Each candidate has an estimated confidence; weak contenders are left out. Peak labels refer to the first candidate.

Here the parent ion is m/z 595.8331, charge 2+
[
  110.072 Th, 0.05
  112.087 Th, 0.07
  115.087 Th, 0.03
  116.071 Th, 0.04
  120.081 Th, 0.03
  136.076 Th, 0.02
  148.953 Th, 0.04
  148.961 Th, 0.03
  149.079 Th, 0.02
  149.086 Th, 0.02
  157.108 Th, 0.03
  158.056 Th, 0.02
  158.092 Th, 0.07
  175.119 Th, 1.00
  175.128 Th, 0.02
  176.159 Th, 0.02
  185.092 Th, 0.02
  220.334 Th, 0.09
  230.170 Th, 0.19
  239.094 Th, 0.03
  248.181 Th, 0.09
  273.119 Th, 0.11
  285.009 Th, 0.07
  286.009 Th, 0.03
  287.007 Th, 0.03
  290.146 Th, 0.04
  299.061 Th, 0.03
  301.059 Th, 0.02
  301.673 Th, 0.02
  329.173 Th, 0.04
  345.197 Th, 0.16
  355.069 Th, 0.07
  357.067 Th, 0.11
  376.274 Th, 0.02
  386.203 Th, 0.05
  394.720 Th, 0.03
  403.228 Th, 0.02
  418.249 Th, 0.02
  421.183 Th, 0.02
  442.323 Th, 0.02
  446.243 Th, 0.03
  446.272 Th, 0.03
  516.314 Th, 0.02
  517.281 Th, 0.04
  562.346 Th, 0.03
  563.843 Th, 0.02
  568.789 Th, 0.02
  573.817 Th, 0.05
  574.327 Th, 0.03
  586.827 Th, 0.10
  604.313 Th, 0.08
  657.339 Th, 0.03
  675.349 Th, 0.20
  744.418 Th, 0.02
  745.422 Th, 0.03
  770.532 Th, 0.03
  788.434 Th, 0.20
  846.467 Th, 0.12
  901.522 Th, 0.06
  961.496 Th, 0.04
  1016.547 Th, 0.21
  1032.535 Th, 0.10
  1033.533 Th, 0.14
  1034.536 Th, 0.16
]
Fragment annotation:
- 175.119: y1
- 1016.547: b8
- 675.349: b5
- 788.434: b6
- 230.170: whole tag
- 345.197: b1
- 846.467: y8
- 273.119: y2-NH3
- 586.827: p-H2O^2
- 604.313: b4
- 112.087: immonium R-NH3
- 158.092: y1-NH3
- 901.522: b7
- 386.203: y3-NH3
- 290.146: y2
- 517.281: b3
- 446.243: b2
- 745.422: y7
- 657.339: b5-H2O
- 157.108: y1-H2O
- 418.249: a2
- 403.228: y3
- 516.314: y4
Likeliest peptide: (+229.16)-DTASALLDR
Confidence: very high
Molecular formula: C47[13C]4H88N13[15N]O18; Precursor mass error: +0.9 ppm; Share of listed intensity explained: 62%; Neutral mass: 1189.652 Da

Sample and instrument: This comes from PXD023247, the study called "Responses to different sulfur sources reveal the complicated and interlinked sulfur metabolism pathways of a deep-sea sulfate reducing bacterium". Material from Oceanidesulfovibrio marinus was analysed. Recorded for this sample: run type: fraction series; strain: CS1; material: cells. The peptides come from proteins digested with trypsin. MS/MS on Q Exactive Plus, fragmentation by HCD.